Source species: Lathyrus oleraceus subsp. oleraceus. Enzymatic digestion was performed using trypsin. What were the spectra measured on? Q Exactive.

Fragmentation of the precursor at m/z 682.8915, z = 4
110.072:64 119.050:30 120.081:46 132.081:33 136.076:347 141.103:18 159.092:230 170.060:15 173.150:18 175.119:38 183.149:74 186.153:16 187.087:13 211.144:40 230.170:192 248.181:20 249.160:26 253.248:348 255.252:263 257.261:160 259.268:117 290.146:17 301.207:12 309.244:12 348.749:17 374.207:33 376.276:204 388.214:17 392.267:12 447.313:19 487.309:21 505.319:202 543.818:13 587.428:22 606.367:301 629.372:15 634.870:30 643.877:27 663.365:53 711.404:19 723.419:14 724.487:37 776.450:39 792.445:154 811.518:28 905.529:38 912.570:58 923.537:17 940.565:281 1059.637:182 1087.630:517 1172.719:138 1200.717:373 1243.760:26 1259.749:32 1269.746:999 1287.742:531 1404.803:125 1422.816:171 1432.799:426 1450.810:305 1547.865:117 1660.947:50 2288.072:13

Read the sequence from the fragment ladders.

The precursor ion (m/z 682.8915, charge 4+) has a neutral mass of 2727.537 Da.

y series, C-terminal end first, starting from the mass of water plus a proton (19.018):
y1 376.276: +357.258 = K(+229.16)
y2 505.319: +129.043 = E
y3 606.367: +101.048 = T
y4 792.445: +186.078 = W
y5 905.529: +113.084 = L/I
Interval from the last y ion to the full peptide (MH+): 1823.02 = a stretch of undetermined residues

b series, N-terminal end first, starting from the mass of a proton (1.007):
b1 587.428: +586.421 = K(+229.16) with the terminal +229.16
b2 724.487: +137.059 = H
b3 811.518: +87.031 = S
b4 940.565: +129.047 = E
b5 1087.630: +147.065 = F
b6 1200.717: +113.087 = L/I
b7 1287.742: +87.025 = S
b8 1450.810: +163.068 = Y
b9 1547.865: +97.055 = P
b10 1660.947: +113.082 = L/I

Between the cleavages of b 1660.947 and y 905.529, by the precursor mass: 163.08 = Y

matched_peptide = (tmt)-K(tmt)HSEFISYPIYLWTEK(tmt); calculated_mass = 2727.524 Da. Note that the steps do not separate L from I.

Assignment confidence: 99%
Fragment ions: 1269.746: b7-H2O | 1287.742: b7 | 1087.630: b5 | 1432.799: b8-H2O | 1200.717: b6 | 136.076: imm(Y) | 1450.810: b8 | 606.367: y3 | 940.565: b4 | 159.092: imm(W) | 376.276: y1 | 505.319: y2 | 230.170: tag ion | 1059.637: a5 | 1422.816: a8 | 792.445: y4 | 1172.719: a6 | 1547.865: b9 | 183.149: int(PI-CO) | 110.072: imm(H) | 912.570: a4 | 1660.947: b10 | 120.081: imm(F) | 211.144: int(PI) | 905.529: y5 | 724.487: b2 | 374.207: int(YPI) | 1259.749: a7 | 811.518: b3 | 587.428: b1 | 487.309: y2-H2O | 388.214: y4-NH3++ | 923.537: b4-NH3